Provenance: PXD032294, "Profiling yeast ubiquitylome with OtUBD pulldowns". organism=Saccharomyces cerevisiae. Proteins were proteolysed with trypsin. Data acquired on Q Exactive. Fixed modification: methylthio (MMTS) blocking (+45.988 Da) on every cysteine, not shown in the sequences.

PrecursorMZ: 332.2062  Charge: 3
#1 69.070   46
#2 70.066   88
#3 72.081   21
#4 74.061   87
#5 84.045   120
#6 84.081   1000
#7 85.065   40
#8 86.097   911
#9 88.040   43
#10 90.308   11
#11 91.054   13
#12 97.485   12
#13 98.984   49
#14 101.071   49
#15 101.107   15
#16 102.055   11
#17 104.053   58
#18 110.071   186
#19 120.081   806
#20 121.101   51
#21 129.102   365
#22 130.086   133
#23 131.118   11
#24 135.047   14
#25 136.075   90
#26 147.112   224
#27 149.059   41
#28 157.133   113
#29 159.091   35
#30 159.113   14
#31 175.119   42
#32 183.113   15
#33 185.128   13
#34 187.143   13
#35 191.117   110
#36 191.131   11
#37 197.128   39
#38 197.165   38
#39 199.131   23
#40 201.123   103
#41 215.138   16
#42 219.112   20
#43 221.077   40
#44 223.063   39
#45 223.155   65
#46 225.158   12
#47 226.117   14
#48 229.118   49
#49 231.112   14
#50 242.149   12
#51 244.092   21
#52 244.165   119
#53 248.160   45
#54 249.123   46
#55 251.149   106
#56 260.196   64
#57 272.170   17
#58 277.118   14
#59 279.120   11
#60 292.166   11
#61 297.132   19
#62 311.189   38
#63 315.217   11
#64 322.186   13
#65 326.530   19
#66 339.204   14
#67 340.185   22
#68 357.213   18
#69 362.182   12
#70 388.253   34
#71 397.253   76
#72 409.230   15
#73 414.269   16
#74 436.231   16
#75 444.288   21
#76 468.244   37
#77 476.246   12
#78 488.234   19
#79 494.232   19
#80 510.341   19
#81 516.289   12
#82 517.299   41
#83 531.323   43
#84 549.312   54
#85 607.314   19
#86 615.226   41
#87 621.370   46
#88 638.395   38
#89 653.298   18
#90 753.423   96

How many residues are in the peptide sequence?
Peptide length = 8 residues.

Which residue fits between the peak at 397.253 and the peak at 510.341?
With a residue mass of 113.084, leucine or isoleucine (L/I) matches the gap of 113.088.

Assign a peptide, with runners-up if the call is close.
KLDQLHIK (almost certain, 99%)

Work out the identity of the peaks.
* 74.061 = y_1++
* 84.045 = immonium Q-NH3
* 84.081 = immonium K-NH3
* 86.097 = immonium L/I
* 88.040 = immonium D
* 101.071 = immonium Q
* 101.107 = a_1+
* 110.071 = immonium H
* 129.102 = y_1-H2O+
* 130.086 = y_1-NH3+
* 147.112 = y_1+
* 199.131 = y_3++
* 225.158 = b_2-NH3+
* 260.196 = y_2+
* 311.189 = y_5-NH3++
* 326.530 = precursor-NH3+++
* 339.204 = b_3-H2O+
* 340.185 = b_3-NH3+
* 357.213 = b_3+
* 397.253 = y_3+
* 468.244 = b_4-NH3+
* 494.232 = internal DQLH
* 510.341 = y_4+
* 621.370 = y_5-NH3+
* 638.395 = y_5+
* 753.423 = y_6+